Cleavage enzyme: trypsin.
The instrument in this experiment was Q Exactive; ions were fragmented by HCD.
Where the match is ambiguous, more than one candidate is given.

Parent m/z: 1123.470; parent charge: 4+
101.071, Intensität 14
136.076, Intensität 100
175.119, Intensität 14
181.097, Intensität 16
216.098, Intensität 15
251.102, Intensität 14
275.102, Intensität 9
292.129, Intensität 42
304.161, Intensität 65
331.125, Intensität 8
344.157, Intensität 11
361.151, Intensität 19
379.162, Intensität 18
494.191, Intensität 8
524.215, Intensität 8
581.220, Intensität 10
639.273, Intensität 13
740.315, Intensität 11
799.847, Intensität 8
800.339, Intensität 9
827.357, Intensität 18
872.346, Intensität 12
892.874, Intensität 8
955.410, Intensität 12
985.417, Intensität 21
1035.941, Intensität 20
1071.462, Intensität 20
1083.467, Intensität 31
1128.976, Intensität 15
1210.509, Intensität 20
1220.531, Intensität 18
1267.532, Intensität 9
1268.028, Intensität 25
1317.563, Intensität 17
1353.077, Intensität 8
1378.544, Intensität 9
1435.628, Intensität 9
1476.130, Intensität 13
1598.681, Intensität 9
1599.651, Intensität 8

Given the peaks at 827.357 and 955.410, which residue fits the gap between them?
The spacing comes out at 128.053. That corresponds to glutamine (Q), residue mass 128.059.

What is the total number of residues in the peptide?
It contains 40 residues.

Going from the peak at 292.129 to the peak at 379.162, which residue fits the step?
They sit 87.033 apart, and that matches serine (S) (residue mass 87.032).

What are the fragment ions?
* 101.071 = imm Q
* 136.076 = imm Y
* 175.119 = y1
* 216.098 = int. QS
* 251.102 = int. SY
* 275.102 = b2-17
* 292.129 = b2
* 304.161 = y2
* 331.125 = int. SQD
* 344.157 = int. SQQ
* 361.151 = b3-18
* 379.162 = b3
* 494.191 = int. YSQD
* 524.215 = b4-18
* 639.273 = y5
* 740.315 = y6
* 799.847 = y14(2+)
* 827.357 = y7
* 872.346 = b7
* 892.874 = y16(2+)
* 955.410 = y8
* 985.417 = y18(2+)
* 1035.941 = y19(2+)
* 1071.462 = y20(2+)
* 1083.467 = y10
* 1128.976 = y21(2+)
* 1210.509 = y22(2+)
* 1220.531 = y11
* 1268.028 = y23(2+)
* 1317.563 = y24(2+)
* 1353.077 = y25(2+)
* 1378.544 = b11
* 1435.628 = y13
* 1598.681 = y14

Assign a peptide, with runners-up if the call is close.
YQSYSQDYSQQYGSTAVDYN(deam)ATGQADYSQHGAQSTGYDER
Probability: 0.98
Not ruled out: -

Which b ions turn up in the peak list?
b2, b3, b7 and b11.

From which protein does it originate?
RH13835p (Dmel\CG5746, Q8IGI0), residues 420 to 459; it is shared, with other genes numbering 1.

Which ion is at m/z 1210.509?
m/z 1210.509 is labelled y22(2+), which refers to the last 22 residues (YNATGQADYSQHGAQSTGYDER), charge 2+.

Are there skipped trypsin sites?
There are none.